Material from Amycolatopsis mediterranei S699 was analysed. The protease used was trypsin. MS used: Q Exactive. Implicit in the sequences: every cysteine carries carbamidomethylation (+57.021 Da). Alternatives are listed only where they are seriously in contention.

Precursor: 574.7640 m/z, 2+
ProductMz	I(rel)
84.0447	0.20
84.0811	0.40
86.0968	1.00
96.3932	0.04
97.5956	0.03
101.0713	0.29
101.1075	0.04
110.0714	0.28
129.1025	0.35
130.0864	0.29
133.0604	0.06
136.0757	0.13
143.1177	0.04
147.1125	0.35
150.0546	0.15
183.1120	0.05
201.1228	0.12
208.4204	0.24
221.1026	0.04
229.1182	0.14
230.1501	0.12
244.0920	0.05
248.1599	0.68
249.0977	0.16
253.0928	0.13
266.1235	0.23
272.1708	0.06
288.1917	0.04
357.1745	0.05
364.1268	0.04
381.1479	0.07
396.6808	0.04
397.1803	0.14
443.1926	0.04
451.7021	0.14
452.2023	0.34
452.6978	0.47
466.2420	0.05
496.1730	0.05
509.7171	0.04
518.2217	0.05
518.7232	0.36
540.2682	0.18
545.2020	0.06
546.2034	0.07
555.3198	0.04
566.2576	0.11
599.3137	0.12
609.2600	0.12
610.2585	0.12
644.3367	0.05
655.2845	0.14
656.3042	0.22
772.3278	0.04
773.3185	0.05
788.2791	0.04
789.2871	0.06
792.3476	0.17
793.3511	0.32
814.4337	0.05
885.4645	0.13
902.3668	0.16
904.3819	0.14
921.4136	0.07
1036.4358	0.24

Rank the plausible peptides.
IDQHDYETK
Reliability: very strong, 99%

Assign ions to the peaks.
E-H2O immonium at 84.04, K-NH3 immonium at 84.08, L/I immonium at 86.10, Q immonium at 101.07, K immonium at 101.11, H immonium at 110.07, y1-H2O at 129.10, y1-NH3 at 130.09, Y immonium at 136.08, y1 at 147.11, a2 at 201.12, b2 at 229.12, y2-H2O at 230.15, internal-DQ at 244.09, y2 at 248.16, internal-HD at 253.09, internal-QH at 266.12, b3 at 357.17, internal-DQH at 381.15, y6++ at 396.68, y7-H2O++ at 451.70, y7-NH3++ at 452.20, y8-NH3++ at 509.72, y8++ at 518.22, y4 at 540.27, internal-HDYE at 545.20, p-NH3++ at 566.26, b5 at 609.26, y5 at 655.28, b6 at 772.33, y6 at 792.35

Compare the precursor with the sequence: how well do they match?
The m/z should be 574.7646 in theory, so the error is -1.0 ppm.

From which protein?
Translation initiation factor IF-3 (infC, A0A9R0UBG6), residues 82 to 90.